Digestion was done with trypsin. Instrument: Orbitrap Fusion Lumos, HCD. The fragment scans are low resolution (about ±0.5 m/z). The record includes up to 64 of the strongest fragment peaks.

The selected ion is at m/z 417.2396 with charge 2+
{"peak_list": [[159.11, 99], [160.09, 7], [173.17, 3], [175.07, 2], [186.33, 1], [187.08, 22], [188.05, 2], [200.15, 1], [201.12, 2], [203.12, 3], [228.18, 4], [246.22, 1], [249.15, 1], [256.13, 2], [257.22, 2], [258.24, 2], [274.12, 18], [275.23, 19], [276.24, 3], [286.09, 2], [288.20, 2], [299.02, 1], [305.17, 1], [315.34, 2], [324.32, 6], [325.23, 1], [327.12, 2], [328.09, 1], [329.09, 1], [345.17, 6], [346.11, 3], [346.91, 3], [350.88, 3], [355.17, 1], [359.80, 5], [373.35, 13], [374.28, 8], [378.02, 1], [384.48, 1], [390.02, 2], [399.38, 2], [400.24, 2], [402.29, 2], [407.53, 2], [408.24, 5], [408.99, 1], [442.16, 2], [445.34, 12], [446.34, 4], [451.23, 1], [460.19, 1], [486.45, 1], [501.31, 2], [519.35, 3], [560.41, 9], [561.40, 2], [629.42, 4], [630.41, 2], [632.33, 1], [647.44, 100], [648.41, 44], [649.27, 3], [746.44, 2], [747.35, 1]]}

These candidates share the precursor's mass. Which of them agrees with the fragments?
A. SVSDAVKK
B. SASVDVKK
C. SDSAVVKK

(A)

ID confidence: 99%
Assignments:
159.11: a2
187.08: b2
257.22: y2-H2O
274.12: b3
275.23: y2
324.32: y6++
408.24: prec-H2O++
445.34: y4
446.34: y4 13C
560.41: y5
561.40: y5 13C
629.42: y6-H2O
647.44: y6
648.41: y6 13C